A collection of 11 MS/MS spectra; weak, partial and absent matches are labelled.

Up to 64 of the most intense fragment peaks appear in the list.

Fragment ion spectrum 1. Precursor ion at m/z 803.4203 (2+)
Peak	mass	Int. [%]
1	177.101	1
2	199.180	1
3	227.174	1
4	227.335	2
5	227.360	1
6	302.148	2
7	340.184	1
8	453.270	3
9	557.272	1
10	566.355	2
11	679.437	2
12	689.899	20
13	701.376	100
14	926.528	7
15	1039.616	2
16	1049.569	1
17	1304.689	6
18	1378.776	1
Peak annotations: 701.376 y13++ | 1304.689 y12 | 302.148 b3 | 177.101 a2 | 557.272 b6 | 1049.569 y9 | 199.180 int LL-CO | 227.174 int LL
Peptide call: GFPPSASLC[+45.9877]LLDLVK
Probability correct: 60%

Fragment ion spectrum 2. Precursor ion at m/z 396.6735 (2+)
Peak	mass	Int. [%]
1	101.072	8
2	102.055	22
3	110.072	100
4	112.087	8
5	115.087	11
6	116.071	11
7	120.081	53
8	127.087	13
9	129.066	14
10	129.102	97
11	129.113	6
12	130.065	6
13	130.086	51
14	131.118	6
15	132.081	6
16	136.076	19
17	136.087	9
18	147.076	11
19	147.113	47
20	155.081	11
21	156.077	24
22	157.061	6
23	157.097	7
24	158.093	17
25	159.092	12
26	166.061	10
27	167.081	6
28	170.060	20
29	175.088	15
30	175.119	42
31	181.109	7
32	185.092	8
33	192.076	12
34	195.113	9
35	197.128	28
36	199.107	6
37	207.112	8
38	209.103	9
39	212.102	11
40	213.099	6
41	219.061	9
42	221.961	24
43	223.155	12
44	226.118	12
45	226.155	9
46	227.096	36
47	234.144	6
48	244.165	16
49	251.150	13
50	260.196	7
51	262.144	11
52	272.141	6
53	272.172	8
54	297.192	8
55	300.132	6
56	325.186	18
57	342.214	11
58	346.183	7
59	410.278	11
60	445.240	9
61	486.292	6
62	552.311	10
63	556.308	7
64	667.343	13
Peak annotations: 129.102 y1-H2O | 130.086 y1-NH3 | 147.113 y1 | 445.240 y4 | 199.107 b2 | 234.144 y2
Peptide call: TPC[+45.9877]PNSK
Probability correct: 90%

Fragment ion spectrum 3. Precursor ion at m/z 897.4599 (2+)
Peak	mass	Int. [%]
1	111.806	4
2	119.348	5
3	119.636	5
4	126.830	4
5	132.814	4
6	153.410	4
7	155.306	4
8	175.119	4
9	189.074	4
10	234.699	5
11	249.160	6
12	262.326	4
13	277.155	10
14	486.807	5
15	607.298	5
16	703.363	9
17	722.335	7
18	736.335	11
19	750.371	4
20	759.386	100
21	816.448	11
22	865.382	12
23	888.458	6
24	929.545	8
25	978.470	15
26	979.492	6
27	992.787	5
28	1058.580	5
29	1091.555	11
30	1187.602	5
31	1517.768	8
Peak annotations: 759.386 y13++ | 978.470 y8 | 865.382 y7 | 1091.555 y9 | 816.448 b7 | 736.335 y6 | 277.155 b2 | 703.363 b6 | 929.545 b8 | 1517.768 y13 | 249.160 a2 | 888.458 prec-H2O++ | 1058.580 b9 | 1187.602 b10 | 607.298 y5 | 750.371 y13-H2O++ | 175.119 y1
Peptide call: YLPDTLLLEEC[+45.9877]GLLR
Probability correct: 99%

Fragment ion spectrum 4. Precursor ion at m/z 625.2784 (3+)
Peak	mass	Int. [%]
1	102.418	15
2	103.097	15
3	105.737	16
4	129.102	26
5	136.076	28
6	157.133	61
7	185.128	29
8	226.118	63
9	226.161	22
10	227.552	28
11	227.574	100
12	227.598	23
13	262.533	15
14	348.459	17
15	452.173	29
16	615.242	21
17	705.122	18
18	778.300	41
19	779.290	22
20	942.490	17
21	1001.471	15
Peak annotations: 157.133 a2 | 778.300 y5 | 452.173 y3 | 185.128 b2 | 136.076 Imm-Y | 615.242 y4
Peptide call: ALEQKPDDAQYYC[+45.9877]QR
Probability correct: 90%

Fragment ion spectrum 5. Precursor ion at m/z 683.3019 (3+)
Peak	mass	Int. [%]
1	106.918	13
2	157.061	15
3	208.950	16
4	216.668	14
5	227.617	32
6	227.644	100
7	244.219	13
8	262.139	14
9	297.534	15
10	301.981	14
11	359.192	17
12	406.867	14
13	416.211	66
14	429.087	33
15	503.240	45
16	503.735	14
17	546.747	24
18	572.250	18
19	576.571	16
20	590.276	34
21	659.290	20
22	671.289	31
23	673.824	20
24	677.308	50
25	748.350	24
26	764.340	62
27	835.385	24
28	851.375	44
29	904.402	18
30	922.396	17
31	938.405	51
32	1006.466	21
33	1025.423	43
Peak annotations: 416.211 y4 | 764.340 y8 | 938.405 y10 | 677.308 y7 | 503.240 y5 | 851.375 y9 | 1025.423 y11 | 590.276 y6 | 748.350 b8 | 546.747 b12-H2O++ | 835.385 b9 | 659.290 y7-H2O | 904.402 b10-H2O | 922.396 b10 | 262.139 y2
Peptide call: KDSGSSSVSSTSSSSSSSPGDK
Probability correct: 99%

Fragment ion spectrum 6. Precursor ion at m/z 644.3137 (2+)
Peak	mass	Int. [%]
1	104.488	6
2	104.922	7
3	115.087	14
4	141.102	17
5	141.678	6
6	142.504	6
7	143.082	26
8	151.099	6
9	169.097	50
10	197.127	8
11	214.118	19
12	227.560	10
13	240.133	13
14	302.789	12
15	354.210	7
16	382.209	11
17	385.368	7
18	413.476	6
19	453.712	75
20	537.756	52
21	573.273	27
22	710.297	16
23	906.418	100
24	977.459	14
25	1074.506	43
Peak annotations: 906.418 y8 | 453.712 y8++ | 537.756 y10++ | 169.097 int AP | 1074.506 y10 | 573.273 y11++ | 143.082 b2 | 214.118 b3 | 141.102 int AP-CO | 710.297 y6 | 977.459 y9 | 115.087 a2 | 240.133 int AAP | 382.209 b5 | 197.127 int PV
Peptide call: AAAPAPVSEAVC[+45.9877]R
Probability correct: 90%

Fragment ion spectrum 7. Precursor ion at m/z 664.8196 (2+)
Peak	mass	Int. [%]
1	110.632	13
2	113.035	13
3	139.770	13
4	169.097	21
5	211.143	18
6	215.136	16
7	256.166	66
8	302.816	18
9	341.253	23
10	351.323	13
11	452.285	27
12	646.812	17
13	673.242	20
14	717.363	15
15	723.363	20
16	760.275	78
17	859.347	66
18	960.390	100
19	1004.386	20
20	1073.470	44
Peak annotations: 960.390 y8 | 760.275 y6 | 256.166 b3 | 859.347 y7 | 1073.470 y9 | 452.285 b5-H2O | 673.242 y5
Peptide call: VGVLTVSDSC[+45.9877]FR
Probability correct: 90%

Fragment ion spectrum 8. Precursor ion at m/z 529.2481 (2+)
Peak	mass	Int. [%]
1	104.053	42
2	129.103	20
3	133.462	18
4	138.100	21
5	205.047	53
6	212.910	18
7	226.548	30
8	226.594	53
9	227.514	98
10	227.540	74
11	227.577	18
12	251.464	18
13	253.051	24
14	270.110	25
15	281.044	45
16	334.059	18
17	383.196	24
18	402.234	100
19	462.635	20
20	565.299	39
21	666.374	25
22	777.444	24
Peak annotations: 402.234 y4 | 281.044 b2 | 104.053 Imm-M | 565.299 y5 | 777.444 y7 | 253.051 a2 | 129.103 y1-H2O
Peptide call: MC[+45.9877]LVYPASK
Probability correct: 90%

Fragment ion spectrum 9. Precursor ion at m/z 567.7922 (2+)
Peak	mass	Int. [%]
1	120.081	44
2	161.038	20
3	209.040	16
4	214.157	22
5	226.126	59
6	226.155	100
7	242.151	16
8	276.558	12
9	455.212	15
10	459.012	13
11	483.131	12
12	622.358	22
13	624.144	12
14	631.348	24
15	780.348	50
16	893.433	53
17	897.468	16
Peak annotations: 893.433 y9 | 780.348 y8 | 631.348 y7 | 214.157 a2 | 242.151 b2
Peptide call: QLLC[+45.9877]GAAVGTR
Probability correct: 90%

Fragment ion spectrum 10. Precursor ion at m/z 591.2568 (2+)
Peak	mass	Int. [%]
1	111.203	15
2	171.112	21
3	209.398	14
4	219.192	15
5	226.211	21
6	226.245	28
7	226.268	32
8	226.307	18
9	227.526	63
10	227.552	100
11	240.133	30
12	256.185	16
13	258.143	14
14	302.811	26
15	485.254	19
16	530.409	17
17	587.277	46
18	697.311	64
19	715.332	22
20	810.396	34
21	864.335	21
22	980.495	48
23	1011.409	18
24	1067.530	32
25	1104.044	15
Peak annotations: 587.277 y5 | 715.332 y7 | 171.112 b2 | 864.335 y8 | 1011.409 y9
Peptide call: VAFC[+45.9877]GAPEEGR
Probability correct: 90%

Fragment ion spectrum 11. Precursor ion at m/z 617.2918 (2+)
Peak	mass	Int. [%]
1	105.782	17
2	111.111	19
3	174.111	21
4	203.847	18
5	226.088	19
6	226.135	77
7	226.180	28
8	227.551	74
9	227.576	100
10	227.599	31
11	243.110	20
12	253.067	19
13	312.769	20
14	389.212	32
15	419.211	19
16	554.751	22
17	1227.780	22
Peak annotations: 389.212 b3
Peptide call: FQLSLASYC[+45.9877]R
Probability correct: 60%

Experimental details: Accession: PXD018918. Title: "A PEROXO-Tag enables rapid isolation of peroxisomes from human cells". Organism(s): Homo sapiens. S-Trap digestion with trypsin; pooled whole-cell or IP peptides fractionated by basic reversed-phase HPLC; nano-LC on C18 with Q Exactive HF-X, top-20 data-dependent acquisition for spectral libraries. The peptides result from digestion with trypsin. Tandem mass spectra were obtained on Q Exactive HF-X.